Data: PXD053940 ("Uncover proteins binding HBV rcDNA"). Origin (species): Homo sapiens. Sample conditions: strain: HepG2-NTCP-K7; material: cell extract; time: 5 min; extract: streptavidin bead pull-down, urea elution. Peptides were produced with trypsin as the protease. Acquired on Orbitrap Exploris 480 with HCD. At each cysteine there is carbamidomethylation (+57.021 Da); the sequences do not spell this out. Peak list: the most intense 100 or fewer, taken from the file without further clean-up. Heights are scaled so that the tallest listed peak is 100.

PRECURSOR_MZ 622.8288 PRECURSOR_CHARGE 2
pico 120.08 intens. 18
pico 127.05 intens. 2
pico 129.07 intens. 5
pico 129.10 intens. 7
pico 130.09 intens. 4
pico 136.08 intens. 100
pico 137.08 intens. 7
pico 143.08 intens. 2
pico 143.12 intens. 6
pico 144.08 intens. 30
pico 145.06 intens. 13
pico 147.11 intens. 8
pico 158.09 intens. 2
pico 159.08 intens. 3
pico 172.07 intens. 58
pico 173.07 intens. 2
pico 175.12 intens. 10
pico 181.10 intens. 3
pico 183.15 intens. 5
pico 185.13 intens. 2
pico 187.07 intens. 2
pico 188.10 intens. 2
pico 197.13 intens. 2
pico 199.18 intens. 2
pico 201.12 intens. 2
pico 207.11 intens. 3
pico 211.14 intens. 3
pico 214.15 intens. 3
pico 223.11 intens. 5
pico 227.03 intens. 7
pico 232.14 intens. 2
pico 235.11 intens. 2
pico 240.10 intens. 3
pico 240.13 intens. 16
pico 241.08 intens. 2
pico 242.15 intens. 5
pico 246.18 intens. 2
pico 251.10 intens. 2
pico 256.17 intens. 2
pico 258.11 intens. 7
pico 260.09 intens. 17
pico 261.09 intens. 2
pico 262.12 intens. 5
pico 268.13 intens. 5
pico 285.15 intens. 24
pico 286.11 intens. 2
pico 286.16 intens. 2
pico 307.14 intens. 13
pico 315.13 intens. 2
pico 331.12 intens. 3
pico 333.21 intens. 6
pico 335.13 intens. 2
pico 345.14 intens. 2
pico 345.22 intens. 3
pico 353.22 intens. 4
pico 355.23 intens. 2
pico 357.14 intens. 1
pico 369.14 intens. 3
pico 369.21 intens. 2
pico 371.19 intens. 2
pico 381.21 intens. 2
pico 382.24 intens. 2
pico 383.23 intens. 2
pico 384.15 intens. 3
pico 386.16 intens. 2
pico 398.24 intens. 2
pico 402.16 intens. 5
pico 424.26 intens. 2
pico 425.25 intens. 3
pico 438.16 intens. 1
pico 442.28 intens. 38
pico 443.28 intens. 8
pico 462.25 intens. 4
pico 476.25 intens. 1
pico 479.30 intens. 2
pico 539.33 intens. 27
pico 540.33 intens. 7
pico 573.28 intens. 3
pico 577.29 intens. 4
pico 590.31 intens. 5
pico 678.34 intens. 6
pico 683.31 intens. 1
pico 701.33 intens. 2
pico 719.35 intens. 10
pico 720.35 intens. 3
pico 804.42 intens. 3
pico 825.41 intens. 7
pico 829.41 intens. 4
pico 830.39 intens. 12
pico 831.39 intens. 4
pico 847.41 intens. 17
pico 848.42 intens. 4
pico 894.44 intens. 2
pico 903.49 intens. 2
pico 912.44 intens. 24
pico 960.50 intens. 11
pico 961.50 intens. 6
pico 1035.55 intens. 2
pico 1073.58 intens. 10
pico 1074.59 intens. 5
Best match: (carb)-QLLQEQESVK [0.90]
Formula: C52H89N15O20
Monoisotopic mass: 1243.6408 Da
Backbone bonds with an ion: 9 of 9
Source protein: Desmoplakin (DSP, P15924)
Protein's organism: Homo sapiens
Measured neutral mass: 1243.643 Da
Ions assigned: 172.07 -> b(1), 144.08 -> a(1), 285.15 -> b(2), 912.44 -> b(7), 847.41 -> y(7), 830.39 -> y(7)-17, 960.50 -> y(8), 719.35 -> y(6), 1073.58 -> y(9), 147.11 -> y(1), 129.10 -> y(1)-18, 961.50 -> y(8) iso1, 333.21 -> y(3), 1074.59 -> y(9) iso1, 268.13 -> b(2)-17, 590.31 -> y(5), 462.25 -> y(4), 848.42 -> y(7) iso1, 829.41 -> y(7)-18, 130.09 -> y(1)-17, 831.39 -> y(7)-17 iso1, 720.35 -> y(6) iso1, 573.28 -> y(5)-17, 246.18 -> y(2), 381.21 -> b(3)-17, 355.23 -> internal LLQ, 173.07 -> b(1) iso1, 371.19 -> internal LQE, 286.16 -> b(2) iso1, 894.44 -> b(7)-18, 386.16 -> internal QEQ, 345.14 -> internal QES